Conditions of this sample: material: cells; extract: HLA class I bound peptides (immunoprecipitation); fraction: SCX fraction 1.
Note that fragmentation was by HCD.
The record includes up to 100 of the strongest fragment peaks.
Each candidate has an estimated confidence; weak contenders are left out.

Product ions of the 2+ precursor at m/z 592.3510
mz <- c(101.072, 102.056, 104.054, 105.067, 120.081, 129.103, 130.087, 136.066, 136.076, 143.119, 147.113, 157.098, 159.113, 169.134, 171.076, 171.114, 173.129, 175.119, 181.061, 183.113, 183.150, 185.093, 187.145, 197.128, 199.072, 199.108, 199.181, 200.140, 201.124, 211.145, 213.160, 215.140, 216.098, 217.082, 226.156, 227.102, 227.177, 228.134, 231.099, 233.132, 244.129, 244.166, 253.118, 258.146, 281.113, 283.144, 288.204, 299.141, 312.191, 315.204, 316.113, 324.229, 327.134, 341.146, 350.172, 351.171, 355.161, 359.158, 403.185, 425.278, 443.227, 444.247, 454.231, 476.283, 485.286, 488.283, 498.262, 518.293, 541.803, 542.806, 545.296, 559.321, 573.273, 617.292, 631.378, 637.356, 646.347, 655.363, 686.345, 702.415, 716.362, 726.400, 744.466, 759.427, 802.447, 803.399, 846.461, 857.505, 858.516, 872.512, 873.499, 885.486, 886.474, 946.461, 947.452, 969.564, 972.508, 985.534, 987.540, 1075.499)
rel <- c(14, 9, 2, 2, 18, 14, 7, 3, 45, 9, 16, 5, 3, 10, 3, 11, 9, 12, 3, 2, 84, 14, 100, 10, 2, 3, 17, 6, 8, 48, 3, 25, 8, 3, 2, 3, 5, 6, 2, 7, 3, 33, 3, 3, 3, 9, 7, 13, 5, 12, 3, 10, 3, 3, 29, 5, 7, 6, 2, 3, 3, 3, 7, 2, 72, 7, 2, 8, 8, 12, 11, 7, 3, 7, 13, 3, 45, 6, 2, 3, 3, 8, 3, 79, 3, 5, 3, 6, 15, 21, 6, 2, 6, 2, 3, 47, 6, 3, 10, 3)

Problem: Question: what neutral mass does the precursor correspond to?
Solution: Mass (neutral) 1182.687 Da, computed as (m/z − 1.00728) × 2.

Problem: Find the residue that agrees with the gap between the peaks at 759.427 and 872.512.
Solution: The observed gap, 113.085, agrees with the residue mass of leucine or isoleucine (L/I), 113.084.

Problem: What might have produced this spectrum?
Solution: TLPILTTQ(+0.98)APK (99%)

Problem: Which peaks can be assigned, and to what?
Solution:
ion	m/z
y1-H2O+	129.10
y1-NH3+	130.09
y1+	147.11
internal LP-CO	183.15
a2+	187.15
b2-H2O+	197.13
internal IL-CO	199.18
internal LP	211.15
b2+	215.14
y2-H2O+	226.16
internal IL	227.18
internal TQ(+0.98)	231.10
y2+	244.17
b3+	312.19
y3+	315.20
internal LPI	324.23
internal TTQ(+0.98)A	403.19
b4+	425.28
y4+	444.25
y9-H2O++	476.28
y9++	485.29
y5+	545.30
y6+	646.35
y7+	759.43
y8+	872.51
y9+	969.56

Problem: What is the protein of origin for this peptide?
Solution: Collagen alpha-1(XII) chain (COL12A1, Q99715), residues 1743 to 1753.

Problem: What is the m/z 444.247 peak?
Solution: You are looking at y4+ at m/z 444.247, which corresponds to the last 4 residues (QAPK), charge 1+.

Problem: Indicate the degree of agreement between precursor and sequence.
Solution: +1.2 ppm, based on a calculated m/z of 592.3503.